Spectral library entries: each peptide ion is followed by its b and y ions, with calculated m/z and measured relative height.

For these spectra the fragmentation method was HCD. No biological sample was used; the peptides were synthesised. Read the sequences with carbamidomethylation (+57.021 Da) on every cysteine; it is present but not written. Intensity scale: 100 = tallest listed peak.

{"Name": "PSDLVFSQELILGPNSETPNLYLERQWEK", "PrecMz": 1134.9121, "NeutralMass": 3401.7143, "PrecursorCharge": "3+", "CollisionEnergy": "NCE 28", "peaks": [[300.119, 100, "b3"], [413.203, 97, "b4"], [1031.005, 80, "y17²⁺"], [512.271, 58, "b5"], [1087.547, 53, "y18²⁺"], [1446.232, 42, "y24²⁺"], [1475.764, 40, "y11"], [1003.473, 36, "b9"], [1002.495, 35, "y16²⁺"], [1116.557, 29, "b10"], [738.386, 26, "y11²⁺"], [1372.698, 24, "y23²⁺"], [659.340, 24, "b6"], [1144.089, 23, "y19²⁺"], [1151.584, 21, "y8"], [1229.641, 21, "b11"], [1200.632, 20, "y20²⁺"], [746.394, 18, "y5"], [988.521, 16, "y7"], [1576.812, 15, "y12"], [875.437, 15, "y6"], [1265.153, 14, "y21²⁺"], [185.092, 11, "b2"], [1342.725, 11, "b12"], [1495.767, 11, "y25²⁺"], [788.910, 10, "y12²⁺"], [462.235, 9, "y3"], [874.430, 7, "b8"], [147.113, 6, "y1"], [1610.842, 6, "b15"], [1329.182, 6, "y22²⁺"], [590.293, 6, "y4"], [1264.668, 5, "y9"], [896.947, 5, "y14²⁺"], [276.155, 5, "y2"], [1792.886, 4, "y14"], [853.431, 4, "y13²⁺"], [1705.854, 4, "y13"], [1378.711, 3, "y10"], [1552.309, 3, "y26²⁺"], [1609.822, 3, "y27²⁺"], [576.296, 3, "y8²⁺"]]}

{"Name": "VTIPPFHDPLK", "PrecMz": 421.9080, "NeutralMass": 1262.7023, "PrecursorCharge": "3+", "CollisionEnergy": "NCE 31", "peaks": [[475.758, 100, "y8²⁺"], [357.250, 61, "y3"], [853.457, 47, "y7"], [950.509, 27, "y8"], [427.232, 23, "y7²⁺"], [147.113, 20, "y1"], [201.123, 18, "b2"], [609.336, 8, "y5"], [756.404, 7, "y6"], [260.197, 6, "y2"], [472.277, 5, "y4"], [378.706, 2, "y6²⁺"], [305.171, 1, "y5²⁺"]]}

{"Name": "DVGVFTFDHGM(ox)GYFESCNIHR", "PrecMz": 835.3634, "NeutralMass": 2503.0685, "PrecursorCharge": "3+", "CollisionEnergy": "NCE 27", "peaks": [[1067.449, 100, "y17²⁺"], [272.124, 72, "b3"], [1145.494, 67, "y19²⁺"], [215.103, 40, "b2"], [993.915, 27, "y16²⁺"], [371.193, 24, "b4"], [786.368, 23, "y6"], [812.343, 16, "y13²⁺"], [915.410, 15, "y7"], [1062.479, 14, "y8"], [175.119, 12, "y1"], [943.391, 12, "y15²⁺"], [869.857, 11, "y14²⁺"], [312.178, 10, "y2"], [1116.983, 9, "y18²⁺"], [531.743, 9, "y8²⁺"], [699.336, 7, "y5"], [518.261, 6, "b5"], [641.785, 6, "y10²⁺"], [1165.486, 6, "b20²⁺"], [1442.604, 5, "b13"], [393.687, 5, "y6²⁺"], [539.305, 4, "y4"], [1018.463, 4, "b9"], [425.262, 4, "y3"]]}

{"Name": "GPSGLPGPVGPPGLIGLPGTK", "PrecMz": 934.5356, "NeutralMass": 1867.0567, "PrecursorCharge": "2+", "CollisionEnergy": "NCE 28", "peaks": [[728.930, 100, "y16²⁺"], [402.235, 31, "y4"], [1456.852, 23, "y16"], [412.219, 18, "b5"], [1106.657, 13, "y12"], [1049.635, 11, "y11"], [762.414, 6, "b9"], [1466.837, 6, "b17"], [572.340, 6, "y6"], [1302.778, 5, "y14"], [651.893, 5, "y14²⁺"], [819.436, 4, "b10"], [566.293, 3, "b7"], [1359.799, 3, "y15"], [785.472, 3, "y17²⁺"], [685.424, 3, "y7"], [299.135, 3, "b4"], [680.403, 3, "y15²⁺"], [509.272, 2, "b6"], [242.114, 2, "b3"], [1296.731, 2, "b15"], [952.583, 2, "y10"], [155.081, 1, "b2"], [1353.753, 1, "b16"], [1183.647, 1, "b14"], [515.319, 1, "y5"], [147.113, 1, "y1"], [248.160, 1, "y2"], [1205.725, 1, "y13"], [916.489, 1, "b11"], [813.983, 1, "y18²⁺"], [305.182, 1, "y3"], [855.530, 1, "y9"], [525.321, 1, "y11²⁺"], [1070.563, 1, "b13"], [553.832, 1, "y12²⁺"], [798.508, 1, "y8"], [906.025, 1, "y20²⁺"], [857.499, 1, "y19²⁺"], [663.346, 1, "b8"]]}

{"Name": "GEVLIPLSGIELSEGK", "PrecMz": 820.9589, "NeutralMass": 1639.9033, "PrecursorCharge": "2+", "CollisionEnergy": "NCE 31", "peaks": [[1129.610, 100, "y11"], [399.224, 50, "b4"], [286.140, 36, "b3"], [1242.694, 17, "y12"], [919.473, 13, "y9"], [565.309, 10, "y11²⁺"], [512.308, 9, "b5"], [832.441, 8, "y8"], [662.336, 7, "y6"], [147.113, 7, "y1"], [1032.557, 7, "y10"], [187.071, 6, "b2"], [420.209, 6, "y4"], [204.134, 5, "y2"], [533.293, 4, "y5"], [621.851, 4, "y12²⁺"]]}